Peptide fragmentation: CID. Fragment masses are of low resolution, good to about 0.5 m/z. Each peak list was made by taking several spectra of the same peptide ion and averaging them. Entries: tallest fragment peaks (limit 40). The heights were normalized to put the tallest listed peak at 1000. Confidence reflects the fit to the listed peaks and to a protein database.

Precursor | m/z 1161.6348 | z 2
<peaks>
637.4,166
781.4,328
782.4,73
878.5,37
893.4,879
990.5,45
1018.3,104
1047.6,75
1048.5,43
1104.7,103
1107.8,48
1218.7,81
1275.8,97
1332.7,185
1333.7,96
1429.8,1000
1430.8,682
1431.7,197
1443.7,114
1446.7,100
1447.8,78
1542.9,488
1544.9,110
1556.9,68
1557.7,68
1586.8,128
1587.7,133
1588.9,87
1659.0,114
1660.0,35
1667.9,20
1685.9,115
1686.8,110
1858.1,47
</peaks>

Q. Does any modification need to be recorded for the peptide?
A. Yes, it bears an iTRAQ 8-plex tag on the N-terminus, carbamidomethylation on C1 and an iTRAQ 8-plex tag on K15.

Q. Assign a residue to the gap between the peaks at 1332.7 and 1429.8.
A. The spacing comes out at 97.1. That corresponds to proline (P), residue mass 97.1.

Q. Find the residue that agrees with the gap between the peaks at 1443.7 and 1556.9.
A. Observed difference: 113.2. Matching residue: leucine or isoleucine (L/I). Residue mass: 113.1.

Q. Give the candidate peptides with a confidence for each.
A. (+304.21)-C(+57.02)TVDLPGGPLEIEWK(+304.21) [99%]

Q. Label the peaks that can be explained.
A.
- y2 or a3, 637.4
- b5, 893.4
- b6, 990.5
- b7, 1047.6
- b7 M+1, 1048.5
- b8 or y6-NH3, 1104.7
- y7, 1218.7
- y8, 1275.8
- y9, 1332.7
- y9 M+1, 1333.7
- y10, 1429.8
- y10 M+1, 1430.8
- b11, 1443.7
- y11, 1542.9
- b12, 1556.9
- b13-H2O, 1667.9
- b13, 1685.9
- b13 M+1, 1686.8
- y14, 1858.1

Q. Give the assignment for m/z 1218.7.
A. The peak at m/z 1218.7 comes from y7, that is, the last 7 residues (PLEIEWK), charge 1+.

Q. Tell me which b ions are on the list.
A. b5, b6, b7, b11, b12 and b13.

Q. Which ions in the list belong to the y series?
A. y7, y8, y9, y10, y11 and y14.

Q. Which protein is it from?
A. Diaminopimelate epimerase, chloroplastic (DAPF, Q9LFG2), residues 326 to 340.